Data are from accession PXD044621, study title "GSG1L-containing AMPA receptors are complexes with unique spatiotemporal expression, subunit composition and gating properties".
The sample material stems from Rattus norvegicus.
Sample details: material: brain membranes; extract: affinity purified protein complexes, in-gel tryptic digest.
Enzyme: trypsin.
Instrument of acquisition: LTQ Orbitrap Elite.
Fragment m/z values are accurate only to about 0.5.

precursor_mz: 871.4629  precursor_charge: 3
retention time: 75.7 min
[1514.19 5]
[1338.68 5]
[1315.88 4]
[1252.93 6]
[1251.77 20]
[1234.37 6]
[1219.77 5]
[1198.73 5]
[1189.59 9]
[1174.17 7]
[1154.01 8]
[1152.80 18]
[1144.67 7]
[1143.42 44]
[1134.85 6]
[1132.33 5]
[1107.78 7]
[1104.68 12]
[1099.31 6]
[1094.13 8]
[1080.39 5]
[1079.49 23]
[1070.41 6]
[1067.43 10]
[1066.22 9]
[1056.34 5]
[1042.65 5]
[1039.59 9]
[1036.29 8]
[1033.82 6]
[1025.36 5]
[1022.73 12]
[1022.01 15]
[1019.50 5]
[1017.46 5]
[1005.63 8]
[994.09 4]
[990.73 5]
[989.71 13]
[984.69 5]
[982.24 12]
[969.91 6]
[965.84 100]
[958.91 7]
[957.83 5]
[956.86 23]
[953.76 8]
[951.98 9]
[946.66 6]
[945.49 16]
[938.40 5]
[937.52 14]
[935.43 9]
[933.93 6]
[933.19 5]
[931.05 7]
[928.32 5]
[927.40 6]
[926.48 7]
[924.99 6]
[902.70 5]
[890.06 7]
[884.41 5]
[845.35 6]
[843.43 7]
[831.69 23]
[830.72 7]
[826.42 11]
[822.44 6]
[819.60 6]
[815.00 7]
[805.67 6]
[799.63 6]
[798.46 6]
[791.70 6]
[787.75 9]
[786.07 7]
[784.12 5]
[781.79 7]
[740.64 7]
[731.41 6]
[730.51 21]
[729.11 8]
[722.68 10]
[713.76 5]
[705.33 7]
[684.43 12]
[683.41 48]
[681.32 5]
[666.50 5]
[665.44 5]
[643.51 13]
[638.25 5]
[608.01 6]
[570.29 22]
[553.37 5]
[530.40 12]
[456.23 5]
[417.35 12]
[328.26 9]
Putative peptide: (+27.99)-AEVQNLGGELIVSGLDSATSLIQAAK (0.85)
PTMs: formylation on the N-terminus
Formula: C112H190N30O41
Precursor error: -1.4 ppm
Explained intensity: 50%
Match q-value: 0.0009
Source protein: Catenin alpha-2 (Ctnna2, A0ABK0LEF9)
Taxon: Rattus norvegicus
Assigned peaks: y20++ = 965.84 | b6 = 683.41 | y23++ = 1143.42 | y20-H2O++ = 956.86 | y22++ = 1079.49 | y8 = 831.69 | b5 = 570.29 | y7 = 730.51 | b12 = 1251.77 | b11 = 1152.80 | y21++ = 1022.01 | y10 = 989.71 | y6 = 643.51 | b6 isotope = 684.43 | y11 = 1104.68 | y4 = 417.35 | y5 = 530.40 | b10 = 1039.59 | y16++ = 787.75 | b3 = 328.26 | b9 = 926.48 | b12 isotope = 1252.93 | y7 isotope = 731.41 | b4 = 456.23 | y9 = 902.70 | y10 isotope = 990.73 | b6-H2O = 665.44